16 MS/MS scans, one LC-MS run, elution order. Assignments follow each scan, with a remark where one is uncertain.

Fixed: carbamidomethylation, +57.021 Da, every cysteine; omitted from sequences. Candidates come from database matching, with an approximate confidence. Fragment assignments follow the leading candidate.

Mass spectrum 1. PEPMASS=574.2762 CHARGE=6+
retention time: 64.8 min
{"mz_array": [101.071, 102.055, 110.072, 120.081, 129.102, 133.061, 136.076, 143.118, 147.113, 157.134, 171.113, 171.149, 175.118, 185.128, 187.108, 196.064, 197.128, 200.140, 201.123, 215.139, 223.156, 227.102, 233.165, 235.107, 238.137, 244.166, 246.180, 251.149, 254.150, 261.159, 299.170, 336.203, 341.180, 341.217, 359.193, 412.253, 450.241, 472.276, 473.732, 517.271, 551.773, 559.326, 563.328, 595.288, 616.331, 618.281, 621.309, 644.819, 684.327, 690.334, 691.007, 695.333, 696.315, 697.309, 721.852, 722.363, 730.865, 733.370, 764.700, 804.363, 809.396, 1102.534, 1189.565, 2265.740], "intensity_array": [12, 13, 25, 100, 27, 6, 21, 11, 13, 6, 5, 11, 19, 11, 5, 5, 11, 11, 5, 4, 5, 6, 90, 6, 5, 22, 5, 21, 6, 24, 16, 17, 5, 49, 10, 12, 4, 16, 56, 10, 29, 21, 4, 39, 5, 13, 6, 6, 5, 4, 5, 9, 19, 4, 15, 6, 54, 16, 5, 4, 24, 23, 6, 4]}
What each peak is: -
Interpretation: not identified

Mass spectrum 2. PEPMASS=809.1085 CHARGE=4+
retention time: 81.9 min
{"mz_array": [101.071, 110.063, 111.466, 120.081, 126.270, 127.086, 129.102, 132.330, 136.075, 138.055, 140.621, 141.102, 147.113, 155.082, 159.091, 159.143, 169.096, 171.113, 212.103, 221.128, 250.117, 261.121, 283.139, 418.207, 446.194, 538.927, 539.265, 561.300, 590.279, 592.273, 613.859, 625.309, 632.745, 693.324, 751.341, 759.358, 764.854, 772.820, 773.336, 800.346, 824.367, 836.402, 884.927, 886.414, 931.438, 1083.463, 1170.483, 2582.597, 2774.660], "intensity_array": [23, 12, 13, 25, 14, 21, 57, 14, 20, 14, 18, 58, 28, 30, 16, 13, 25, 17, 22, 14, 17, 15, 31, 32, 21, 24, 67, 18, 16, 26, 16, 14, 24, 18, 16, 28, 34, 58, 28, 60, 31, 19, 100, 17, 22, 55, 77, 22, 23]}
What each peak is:
Imm-F	120.08
y1-H2O	129.10
Imm-Y	136.08
y1	147.11
y15+++	538.93
y15+++ isotope	539.27
y6	561.30
y17+++	590.28
b10++	632.75
internal PYLFDG	693.32
y14++	759.36
y16++	836.40
y17++	884.93
Interpretation: CCNHPYLFDGAEPGPPYTTDEHIVGNSGK picked at isotope +1 [90%]
Modifications: only the fixed ones; Calculated mass: 3231.4026 Da

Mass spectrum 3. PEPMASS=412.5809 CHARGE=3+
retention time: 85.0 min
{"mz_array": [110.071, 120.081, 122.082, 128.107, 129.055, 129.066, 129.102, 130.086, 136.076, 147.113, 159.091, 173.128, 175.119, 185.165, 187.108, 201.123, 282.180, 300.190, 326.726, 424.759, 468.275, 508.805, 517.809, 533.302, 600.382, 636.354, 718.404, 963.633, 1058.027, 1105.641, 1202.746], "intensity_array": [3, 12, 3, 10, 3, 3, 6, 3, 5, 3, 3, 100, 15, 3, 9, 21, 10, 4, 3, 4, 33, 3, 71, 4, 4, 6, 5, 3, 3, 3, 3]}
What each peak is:
Imm-F	120.08
a2	173.13
y1	175.12
internal VS	187.11
b2	201.12
b3-H2O	282.18
b3	300.19
y7++	424.76
y8++	468.28
y9-H2O++	508.81
y9++	517.81
y5	636.35
y6-NH3	718.40
Interpretation: SIVSIVFGTRR picked at isotope +1 [99%]
Modifications: none; Calculated mass: 1233.7194 Da

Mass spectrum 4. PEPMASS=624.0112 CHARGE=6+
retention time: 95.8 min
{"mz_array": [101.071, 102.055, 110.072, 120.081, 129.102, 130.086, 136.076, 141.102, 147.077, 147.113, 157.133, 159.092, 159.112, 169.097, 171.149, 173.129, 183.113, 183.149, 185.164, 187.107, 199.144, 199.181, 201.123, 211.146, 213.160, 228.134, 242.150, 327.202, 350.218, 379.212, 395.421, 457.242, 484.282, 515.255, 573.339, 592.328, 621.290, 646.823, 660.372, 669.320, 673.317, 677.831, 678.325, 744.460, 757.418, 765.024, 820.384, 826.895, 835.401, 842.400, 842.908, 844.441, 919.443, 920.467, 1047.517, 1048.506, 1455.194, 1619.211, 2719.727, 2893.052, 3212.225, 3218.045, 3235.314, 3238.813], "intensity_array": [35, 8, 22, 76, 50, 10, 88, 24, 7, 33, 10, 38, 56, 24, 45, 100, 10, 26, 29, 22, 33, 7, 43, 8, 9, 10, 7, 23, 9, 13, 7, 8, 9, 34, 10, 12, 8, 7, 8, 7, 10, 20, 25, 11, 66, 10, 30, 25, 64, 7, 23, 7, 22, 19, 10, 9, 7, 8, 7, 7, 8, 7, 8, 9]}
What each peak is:
Imm-E	102.06
Imm-H	110.07
Imm-F	120.08
y1-H2O	129.10
y1-NH3	130.09
Imm-Y	136.08
y1	147.11
a2	185.16
b2	213.16
internal AVA	242.15
b3	350.22
y7++	379.21
y9++	484.28
y5	573.34
y6	660.37
y7	757.42
Interpretation: LVHINTTALLEHPEYKGPFLPASAVAPIPSPSNKK picked at isotope +2 [40%] / LVHIN[+0.9840]TTALLEHPEYKGPFLPASAVAPIPSPSNKK picked at isotope +1 [20%] / other [40%]
A deamidated peptide is hard to tell from a heavier isotope of the unmodified one.

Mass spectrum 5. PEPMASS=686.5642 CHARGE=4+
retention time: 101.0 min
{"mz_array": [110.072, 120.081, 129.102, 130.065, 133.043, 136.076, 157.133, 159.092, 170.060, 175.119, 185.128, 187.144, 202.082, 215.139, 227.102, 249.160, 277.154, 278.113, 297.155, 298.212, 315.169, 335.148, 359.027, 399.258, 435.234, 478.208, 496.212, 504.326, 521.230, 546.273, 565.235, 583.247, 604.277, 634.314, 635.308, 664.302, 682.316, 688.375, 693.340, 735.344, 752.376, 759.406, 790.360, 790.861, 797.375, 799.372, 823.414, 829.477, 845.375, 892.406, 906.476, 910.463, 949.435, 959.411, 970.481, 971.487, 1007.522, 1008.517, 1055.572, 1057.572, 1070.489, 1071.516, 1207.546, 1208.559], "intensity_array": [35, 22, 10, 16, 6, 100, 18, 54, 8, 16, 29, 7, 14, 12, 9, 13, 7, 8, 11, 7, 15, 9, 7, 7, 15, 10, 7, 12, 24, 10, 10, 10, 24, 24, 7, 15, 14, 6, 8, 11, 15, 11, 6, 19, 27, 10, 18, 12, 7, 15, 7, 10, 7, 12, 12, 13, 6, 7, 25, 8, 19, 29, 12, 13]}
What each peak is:
Imm-H	110.07
Imm-C(cam)	133.04
Imm-Y	136.08
Imm-W	159.09
y1	175.12
internal LY-CO	249.16
internal LY	277.15
internal YN	278.11
y2	335.15
b4-H2O	478.21
b4	496.21
y3	521.23
b5-H2O	565.24
b5	583.25
y8++	604.28
y4	634.31
b6-H2O	664.30
b6	682.32
y10++	735.34
y11-NH3++	790.86
y5	797.38
y11++	799.37
b7	845.38
y12++	892.41
y6	910.46
y13++	949.44
b8	959.41
y7	1070.49
y8	1207.55
y8 isotope	1208.56
Interpretation: ETHQSVYNWQYVHCLYLWCR picked at isotope +1 [99%]
Modifications: only the fixed ones; Calculated mass: 2741.2267 Da

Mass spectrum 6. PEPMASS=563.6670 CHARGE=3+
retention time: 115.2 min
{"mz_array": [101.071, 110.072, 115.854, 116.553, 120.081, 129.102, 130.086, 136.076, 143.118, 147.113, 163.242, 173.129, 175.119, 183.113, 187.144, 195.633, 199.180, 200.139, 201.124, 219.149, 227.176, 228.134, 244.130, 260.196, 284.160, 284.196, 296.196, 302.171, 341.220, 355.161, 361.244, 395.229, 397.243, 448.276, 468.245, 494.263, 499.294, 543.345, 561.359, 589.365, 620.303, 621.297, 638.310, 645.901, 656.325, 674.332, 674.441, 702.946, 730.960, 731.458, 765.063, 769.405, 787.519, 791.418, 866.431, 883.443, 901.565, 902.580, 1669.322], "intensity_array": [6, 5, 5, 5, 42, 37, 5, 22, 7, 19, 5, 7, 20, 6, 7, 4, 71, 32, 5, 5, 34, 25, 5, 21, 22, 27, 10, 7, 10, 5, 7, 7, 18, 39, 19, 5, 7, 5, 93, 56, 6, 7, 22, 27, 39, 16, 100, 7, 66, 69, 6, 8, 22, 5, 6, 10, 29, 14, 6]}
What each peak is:
y1-H2O	129.10
y1-NH3	130.09
y1	147.11
y2	260.20
internal IST-H2O	284.16
internal IST	302.17
internal INI	341.22
b3-H2O	355.16
y3	361.24
y4	448.28
b4-H2O	468.25
y5-H2O	543.35
y5	561.36
b6-H2O	656.33
b6	674.33
y6	674.44
b7-H2O	769.41
b8-H2O	883.44
y8	901.57
Interpretation: EDKISTINILLSTLK picked at isotope +1 [99%]
Modifications: none; Calculated mass: 1686.9768 Da

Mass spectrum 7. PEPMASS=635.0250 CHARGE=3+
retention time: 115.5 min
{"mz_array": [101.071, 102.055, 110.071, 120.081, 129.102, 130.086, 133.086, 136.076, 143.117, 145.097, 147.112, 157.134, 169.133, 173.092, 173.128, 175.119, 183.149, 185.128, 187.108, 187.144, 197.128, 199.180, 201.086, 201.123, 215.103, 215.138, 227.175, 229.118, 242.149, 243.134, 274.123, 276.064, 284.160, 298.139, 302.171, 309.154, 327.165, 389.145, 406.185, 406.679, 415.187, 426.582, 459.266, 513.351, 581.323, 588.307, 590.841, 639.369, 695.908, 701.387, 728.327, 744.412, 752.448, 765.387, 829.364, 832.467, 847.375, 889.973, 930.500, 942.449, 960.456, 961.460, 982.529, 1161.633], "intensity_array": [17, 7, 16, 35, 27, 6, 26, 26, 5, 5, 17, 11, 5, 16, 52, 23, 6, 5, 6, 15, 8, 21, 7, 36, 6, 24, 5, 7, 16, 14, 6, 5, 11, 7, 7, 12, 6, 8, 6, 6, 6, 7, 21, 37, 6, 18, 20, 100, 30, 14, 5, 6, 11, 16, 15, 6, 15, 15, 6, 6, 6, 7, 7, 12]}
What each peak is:
Imm-Q	101.07
Imm-E	102.06
y1-H2O	129.10
y1-NH3	130.09
Imm-Y	136.08
y1	147.11
a2	173.13
b2	201.12
b3-H2O	284.16
b3	302.17
y10++	581.32
y13++	744.41
y10	1161.63
Interpretation: TVTIPTQPYQEIVTALK picked at isotope +1 [70%] / other [30%]

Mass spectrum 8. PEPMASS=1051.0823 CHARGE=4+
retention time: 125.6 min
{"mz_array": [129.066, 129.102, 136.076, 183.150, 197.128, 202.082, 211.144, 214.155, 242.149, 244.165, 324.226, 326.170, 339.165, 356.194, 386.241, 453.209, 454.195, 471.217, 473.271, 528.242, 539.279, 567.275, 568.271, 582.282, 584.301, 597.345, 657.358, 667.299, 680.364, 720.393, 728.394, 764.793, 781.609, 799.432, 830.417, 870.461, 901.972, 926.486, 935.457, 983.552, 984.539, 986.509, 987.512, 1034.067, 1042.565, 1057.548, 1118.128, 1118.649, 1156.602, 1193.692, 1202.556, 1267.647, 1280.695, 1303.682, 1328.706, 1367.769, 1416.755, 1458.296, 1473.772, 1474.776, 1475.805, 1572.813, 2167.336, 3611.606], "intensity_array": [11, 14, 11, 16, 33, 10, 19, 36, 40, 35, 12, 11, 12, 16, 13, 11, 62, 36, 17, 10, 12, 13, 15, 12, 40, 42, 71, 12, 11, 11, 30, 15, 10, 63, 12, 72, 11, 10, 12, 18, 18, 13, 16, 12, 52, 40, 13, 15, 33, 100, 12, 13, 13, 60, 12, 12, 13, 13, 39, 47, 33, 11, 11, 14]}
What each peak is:
y1-H2O	129.10
Imm-Y	136.08
internal LP-CO	183.15
internal PV	197.13
internal NS	202.08
internal LP	211.14
a2	214.16
b2	242.15
internal LLP	324.23
internal PVE	326.17
b3-NH3	339.17
b3	356.19
b4-H2O	453.21
b4-NH3	454.20
b4	471.22
b5-NH3	567.28
b5	584.30
y12++	597.35
y6	657.36
b6-NH3	680.36
y7	728.39
y8	799.43
y9	870.46
y10	983.55
y21++	1118.13
y12	1193.69
b12-NH3	1267.65
y27++	1458.30
Interpretation: QLNDILTNSSVVIQNPVEPPKKDYSLLPLLAAAPQVGEK picked at isotope +2 [80%] / QLNDILTN[+0.9840]SSVVIQNPVEPPKKDYSLLPLLAAAPQVGEK picked at isotope +1 [5%] / other [15%]
A deamidated peptide is hard to tell from a heavier isotope of the unmodified one.

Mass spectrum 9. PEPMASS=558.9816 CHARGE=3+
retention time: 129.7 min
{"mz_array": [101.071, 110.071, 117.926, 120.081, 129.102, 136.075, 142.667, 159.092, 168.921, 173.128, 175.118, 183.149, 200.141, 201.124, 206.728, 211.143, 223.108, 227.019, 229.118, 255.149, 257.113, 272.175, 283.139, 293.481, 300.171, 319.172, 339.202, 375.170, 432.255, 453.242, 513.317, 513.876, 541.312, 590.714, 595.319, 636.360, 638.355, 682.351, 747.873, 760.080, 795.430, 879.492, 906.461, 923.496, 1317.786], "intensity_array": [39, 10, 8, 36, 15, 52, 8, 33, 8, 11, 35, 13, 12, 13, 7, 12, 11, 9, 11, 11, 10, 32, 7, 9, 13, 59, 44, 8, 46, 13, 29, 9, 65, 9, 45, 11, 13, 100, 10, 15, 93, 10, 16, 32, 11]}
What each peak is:
Imm-Q	101.07
Imm-Y	136.08
Imm-W	159.09
internal LS-CO	173.13
y1	175.12
internal LP-CO	183.15
internal LS	201.12
internal LP	211.14
a2	272.18
b2	300.17
y3	319.17
internal PLQ	339.20
y4	432.26
y8-H2O++	453.24
a5	513.32
b5	541.31
y5	595.32
y6	682.35
y7	795.43
y8-NH3	906.46
y8	923.50
Interpretation: WLAGLPLQLSYLGSR picked at isotope +1 [99%]
Modifications: none; Calculated mass: 1672.9301 Da

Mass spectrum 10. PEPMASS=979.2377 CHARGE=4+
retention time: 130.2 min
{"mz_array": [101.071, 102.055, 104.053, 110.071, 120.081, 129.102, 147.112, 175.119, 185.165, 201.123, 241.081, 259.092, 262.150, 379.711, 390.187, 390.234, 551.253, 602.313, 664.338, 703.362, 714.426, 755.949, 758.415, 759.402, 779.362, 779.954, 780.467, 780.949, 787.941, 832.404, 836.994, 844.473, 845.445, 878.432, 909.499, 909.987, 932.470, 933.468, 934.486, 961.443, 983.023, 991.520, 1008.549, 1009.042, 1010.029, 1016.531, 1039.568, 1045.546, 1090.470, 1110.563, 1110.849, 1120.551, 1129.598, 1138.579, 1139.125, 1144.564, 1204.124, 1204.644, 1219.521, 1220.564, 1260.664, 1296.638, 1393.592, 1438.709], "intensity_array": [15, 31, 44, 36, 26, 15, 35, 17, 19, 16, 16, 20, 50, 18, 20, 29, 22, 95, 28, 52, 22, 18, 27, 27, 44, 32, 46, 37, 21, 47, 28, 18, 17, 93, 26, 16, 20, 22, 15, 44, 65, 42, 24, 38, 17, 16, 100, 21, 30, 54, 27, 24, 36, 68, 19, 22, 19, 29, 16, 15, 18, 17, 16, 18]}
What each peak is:
Imm-Q	101.07
Imm-E	102.06
Imm-M	104.05
Imm-H	110.07
Imm-F	120.08
y1-H2O	129.10
y1	147.11
a2	185.17
y4	390.23
y6	602.31
y7	703.36
b20+++	759.40
y8	832.40
b16++	909.50
y9	961.44
b17++	983.02
b18++	1039.57
y10	1090.47
b20-H2O++	1129.60
b21++	1204.12
y11	1219.52
b22++	1260.66
y13	1393.59
Interpretation: LVQLSVVHMMLTQHSLFLPTMLSSEEEETPDSGVK picked at isotope +1 [90%]
Modifications: none; Calculated mass: 3911.9359 Da

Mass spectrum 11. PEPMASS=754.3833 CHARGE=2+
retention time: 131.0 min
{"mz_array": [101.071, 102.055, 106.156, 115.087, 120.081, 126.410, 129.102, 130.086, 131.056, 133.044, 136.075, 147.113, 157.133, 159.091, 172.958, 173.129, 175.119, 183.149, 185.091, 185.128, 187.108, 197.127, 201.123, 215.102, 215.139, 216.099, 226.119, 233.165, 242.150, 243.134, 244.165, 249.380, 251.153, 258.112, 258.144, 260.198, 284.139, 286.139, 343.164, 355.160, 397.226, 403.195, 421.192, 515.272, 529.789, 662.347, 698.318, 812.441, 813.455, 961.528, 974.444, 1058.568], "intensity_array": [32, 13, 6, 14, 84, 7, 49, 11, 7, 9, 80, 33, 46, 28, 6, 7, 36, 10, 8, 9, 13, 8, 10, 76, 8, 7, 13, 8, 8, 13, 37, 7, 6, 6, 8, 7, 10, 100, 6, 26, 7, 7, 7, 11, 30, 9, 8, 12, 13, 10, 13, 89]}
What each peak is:
Imm-E	102.06
y1-H2O	129.10
y1-NH3	130.09
Imm-C(cam)	133.04
Imm-Y	136.08
y1	147.11
Imm-W	159.09
a2	187.11
b2	215.10
internal LE-CO	215.14
internal LE	243.13
a3	258.14
y2	260.20
internal PW	284.14
b3	286.14
y8++	529.79
y5	662.35
y7	961.53
y8	1058.57
Interpretation: VDAYPWLECLLK picked at isotope +1 [99%]
Modifications: only the fixed ones; Calculated mass: 1505.7588 Da

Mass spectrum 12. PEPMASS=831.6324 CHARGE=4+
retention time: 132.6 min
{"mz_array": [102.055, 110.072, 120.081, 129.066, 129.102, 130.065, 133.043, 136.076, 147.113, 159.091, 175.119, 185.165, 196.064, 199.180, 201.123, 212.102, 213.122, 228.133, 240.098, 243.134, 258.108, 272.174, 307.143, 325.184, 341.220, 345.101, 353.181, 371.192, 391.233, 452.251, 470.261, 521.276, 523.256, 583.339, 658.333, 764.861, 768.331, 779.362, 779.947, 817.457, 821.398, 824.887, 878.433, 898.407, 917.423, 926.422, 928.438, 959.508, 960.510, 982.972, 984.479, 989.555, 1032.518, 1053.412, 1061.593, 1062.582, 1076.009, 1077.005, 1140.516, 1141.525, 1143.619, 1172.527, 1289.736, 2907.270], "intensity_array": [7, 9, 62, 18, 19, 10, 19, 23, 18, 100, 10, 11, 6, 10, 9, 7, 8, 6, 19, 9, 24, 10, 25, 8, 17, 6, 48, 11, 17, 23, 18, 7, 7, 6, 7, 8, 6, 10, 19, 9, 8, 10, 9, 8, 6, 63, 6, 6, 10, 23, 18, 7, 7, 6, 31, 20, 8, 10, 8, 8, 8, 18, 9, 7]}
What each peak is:
a1	102.06
Imm-H	110.07
Imm-F	120.08
y1-H2O	129.10
Imm-C(cam)	133.04
Imm-Y	136.08
y1	147.11
Imm-W	159.09
b2-H2O	240.10
internal LE	243.13
b2	258.11
y2	307.14
internal QLV	341.22
b3-H2O	353.18
b3	371.19
b4-H2O	452.25
b4	470.26
y4	521.28
b5	583.34
y5	658.33
y6	821.40
y15-H2O++	917.42
y15++	926.42
y16++	982.97
y17++	1076.01
y18++	1140.52
b10	1172.53
Interpretation: EQLVLDCNAEWLGFLENFGEHYHTLCK picked at isotope +1 [70%] / EQLVLDCN[+0.9840]AEWLGFLENFGEHYHTLCK [15%] / EQLVLDCNAEWLGFLEN[+0.9840]FGEHYHTLCK [5%]

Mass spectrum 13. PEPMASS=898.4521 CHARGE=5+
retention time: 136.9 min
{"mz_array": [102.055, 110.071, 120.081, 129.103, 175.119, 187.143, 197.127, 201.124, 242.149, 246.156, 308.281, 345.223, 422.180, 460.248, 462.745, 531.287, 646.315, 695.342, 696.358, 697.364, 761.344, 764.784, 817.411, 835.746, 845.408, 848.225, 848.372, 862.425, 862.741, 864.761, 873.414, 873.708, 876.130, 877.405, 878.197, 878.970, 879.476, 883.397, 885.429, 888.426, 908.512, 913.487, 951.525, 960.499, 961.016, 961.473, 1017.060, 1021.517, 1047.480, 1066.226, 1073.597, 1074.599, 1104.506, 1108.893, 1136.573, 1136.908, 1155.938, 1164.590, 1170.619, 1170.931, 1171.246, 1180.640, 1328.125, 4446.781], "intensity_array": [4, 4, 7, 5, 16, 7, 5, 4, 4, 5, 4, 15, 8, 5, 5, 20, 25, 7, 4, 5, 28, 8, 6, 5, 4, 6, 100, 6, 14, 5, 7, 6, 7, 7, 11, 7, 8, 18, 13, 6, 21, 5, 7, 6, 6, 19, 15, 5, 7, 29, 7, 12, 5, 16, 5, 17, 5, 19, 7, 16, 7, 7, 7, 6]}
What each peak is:
Imm-E	102.06
Imm-H	110.07
Imm-F	120.08
y1	175.12
internal VP	197.13
internal LS	201.12
y2	246.16
y3	345.22
y4	460.25
y5	531.29
y6	646.32
b6	696.36
b6 isotope	697.36
y7	761.34
y8	848.37
b16++	878.97
b16++ isotope	879.48
b8	908.51
b17-H2O++	951.53
b17++	960.50
y9	961.47
b18++	1017.06
b19++	1073.60
b10-H2O	1074.60
b29+++	1108.89
b21-H2O++	1170.62
Interpretation: KGYLSFLVPSSLVDHLYLLPDEHLLTEDETTISDDADVAR picked at isotope +1 [90%]
Modifications: none; Calculated mass: 4486.2432 Da

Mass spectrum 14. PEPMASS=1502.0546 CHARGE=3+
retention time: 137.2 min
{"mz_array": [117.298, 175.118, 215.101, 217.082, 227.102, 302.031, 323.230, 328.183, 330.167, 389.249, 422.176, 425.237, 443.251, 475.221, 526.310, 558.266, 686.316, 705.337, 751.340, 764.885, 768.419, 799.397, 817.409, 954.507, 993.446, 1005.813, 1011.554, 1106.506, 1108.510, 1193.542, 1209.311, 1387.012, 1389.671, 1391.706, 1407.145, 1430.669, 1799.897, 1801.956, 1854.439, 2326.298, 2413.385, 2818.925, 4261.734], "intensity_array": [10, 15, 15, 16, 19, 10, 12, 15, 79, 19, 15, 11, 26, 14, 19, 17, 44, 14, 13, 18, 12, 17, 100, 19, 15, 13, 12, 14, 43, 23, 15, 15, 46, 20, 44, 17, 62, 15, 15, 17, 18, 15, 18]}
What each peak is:
y1	175.12
b2	217.08
b3	330.17
y3	389.25
b4-H2O	425.24
b4	443.25
y4	526.31
y7	954.51
y18++	1108.51
y23++	1407.15
Interpretation: TDLLLDNESQGSGVFLPELEEPEYCNAQNTALWELHTLR picked at isotope +2 [40%] / TDLLLDN[+0.9840]ESQGSGVFLPELEEPEYCNAQNTALWELHTLR picked at isotope +1 [15%] / other [45%]
A deamidated peptide is hard to tell from a heavier isotope of the unmodified one.

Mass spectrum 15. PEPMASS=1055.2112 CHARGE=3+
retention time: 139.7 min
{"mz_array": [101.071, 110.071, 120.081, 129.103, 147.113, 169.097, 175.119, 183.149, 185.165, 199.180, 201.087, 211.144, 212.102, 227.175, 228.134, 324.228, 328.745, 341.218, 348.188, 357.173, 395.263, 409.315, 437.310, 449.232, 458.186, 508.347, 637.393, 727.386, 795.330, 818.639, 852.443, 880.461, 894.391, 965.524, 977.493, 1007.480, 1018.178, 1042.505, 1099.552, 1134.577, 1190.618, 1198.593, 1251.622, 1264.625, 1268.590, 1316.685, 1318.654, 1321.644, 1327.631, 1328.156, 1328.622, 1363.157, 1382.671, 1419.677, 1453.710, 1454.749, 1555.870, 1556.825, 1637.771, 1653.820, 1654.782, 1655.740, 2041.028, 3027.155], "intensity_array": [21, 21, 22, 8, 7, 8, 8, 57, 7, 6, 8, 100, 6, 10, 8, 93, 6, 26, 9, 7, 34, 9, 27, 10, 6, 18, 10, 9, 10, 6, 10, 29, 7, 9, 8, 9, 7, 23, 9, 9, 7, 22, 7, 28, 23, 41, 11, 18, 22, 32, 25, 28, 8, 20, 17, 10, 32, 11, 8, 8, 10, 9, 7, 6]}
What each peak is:
Imm-Q	101.07
Imm-H	110.07
y1-H2O	129.10
y1	147.11
a2	183.15
internal IL-CO	199.18
internal AE	201.09
b2	211.14
internal IL	227.18
b3	324.23
y4	348.19
internal PILA	395.26
a4	409.32
b4	437.31
y5	449.23
internal AEEQ	458.19
b5	508.35
b6	637.39
y14++	727.39
y8	795.33
y9	894.39
b9	965.52
y10	1007.48
y20++	1042.51
y22++	1134.58
y23++	1198.59
y13	1316.69
y25-H2O++	1318.65
y25++	1327.63
y26++	1363.16
y27++	1419.68
y16	1653.82
Interpretation: LPILAEEQAIMEAVAEHPIVIVCGETGSGK picked at isotope +2 [99%]
Modifications: only the fixed ones; Calculated mass: 3160.6148 Da

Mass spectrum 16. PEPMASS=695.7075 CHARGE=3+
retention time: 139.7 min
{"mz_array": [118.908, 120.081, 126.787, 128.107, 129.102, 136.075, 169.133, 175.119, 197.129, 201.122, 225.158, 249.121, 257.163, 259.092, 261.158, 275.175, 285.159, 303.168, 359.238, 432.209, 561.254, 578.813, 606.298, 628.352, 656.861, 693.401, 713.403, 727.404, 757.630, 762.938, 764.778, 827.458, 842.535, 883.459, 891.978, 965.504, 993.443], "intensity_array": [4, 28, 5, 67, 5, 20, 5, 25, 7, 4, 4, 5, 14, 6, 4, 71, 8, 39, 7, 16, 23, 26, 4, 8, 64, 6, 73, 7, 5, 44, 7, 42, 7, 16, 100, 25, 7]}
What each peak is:
Imm-F	120.08
a1	128.11
y1	175.12
internal EE	259.09
a2	275.18
b2-H2O	285.16
b2	303.17
y3	359.24
b3	432.21
b4	561.25
y10++	578.81
y11++	628.35
y12++	656.86
y13++	713.40
y7	727.40
y14++	762.94
y15++	827.46
y16-NH3++	883.46
y16++	891.98
y17++	965.50
Interpretation: [+42.0106]-LFEEVLGVICRPAAEALR [80%] / other [20%]

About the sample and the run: Taxon: Mus musculus. Endogenous KAT6B was tagged at its N-terminus with FLAG-HA by CRISPR editing in mouse E14 embryonic stem cells, and KAT6B with its associated proteins was purified from nuclear extract by anti-FLAG affinity purification to identify interaction partners. Three replicate purifications were analysed. Conditions of this sample: strain: E14 embryonic stem cells; material: nuclear extract; genotype: endogenous N-terminal FLAG-HA-tagged Kat6b; treatment: FLAG affinity purification, bait KAT6B; extract: anti-FLAG pull-down eluate, in-gel trypsin digest. The digesting enzyme was trypsin. The mass spectrometer used was Orbitrap Fusion Lumos, with HCD as the fragmentation method.